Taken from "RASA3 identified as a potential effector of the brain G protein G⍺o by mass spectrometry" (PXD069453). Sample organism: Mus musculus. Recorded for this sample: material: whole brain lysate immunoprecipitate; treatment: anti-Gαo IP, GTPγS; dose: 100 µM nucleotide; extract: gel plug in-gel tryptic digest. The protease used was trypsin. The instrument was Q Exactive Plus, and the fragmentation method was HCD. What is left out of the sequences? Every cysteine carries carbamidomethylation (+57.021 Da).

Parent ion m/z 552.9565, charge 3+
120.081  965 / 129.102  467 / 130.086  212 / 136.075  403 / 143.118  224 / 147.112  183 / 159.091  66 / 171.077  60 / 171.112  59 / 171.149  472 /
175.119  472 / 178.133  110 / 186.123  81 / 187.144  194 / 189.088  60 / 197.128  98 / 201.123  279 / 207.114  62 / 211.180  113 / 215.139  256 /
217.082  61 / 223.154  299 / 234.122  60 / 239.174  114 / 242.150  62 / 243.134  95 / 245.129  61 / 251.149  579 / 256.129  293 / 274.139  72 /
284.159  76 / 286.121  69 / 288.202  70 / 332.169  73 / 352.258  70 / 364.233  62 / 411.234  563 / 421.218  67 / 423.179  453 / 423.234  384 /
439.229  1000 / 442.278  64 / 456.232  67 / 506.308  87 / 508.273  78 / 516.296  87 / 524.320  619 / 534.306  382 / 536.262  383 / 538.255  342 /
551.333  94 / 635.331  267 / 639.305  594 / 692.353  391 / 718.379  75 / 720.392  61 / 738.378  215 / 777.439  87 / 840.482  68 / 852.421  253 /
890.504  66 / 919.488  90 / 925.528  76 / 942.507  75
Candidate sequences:
1. [Delta:H(2)C(2)]-VCHLVGINVTDFTR | 85%
2. another sequence or form | 15%
Modifications: an acetaldehyde adduct on the N-terminus; Mass error: +1.4 ppm; Bond coverage: 11 of 13; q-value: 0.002; From protein: Myosin-11 (Myh11, O08638)
Peak annotations:
mz,ion
175.119,y1
423.234,y3
538.255,y4
639.305,y5
738.378,y6
852.421,y7
286.121,b2
423.179,b3
536.262,b4
635.331,b5
692.353,b6
919.488,b8
120.081,F immonium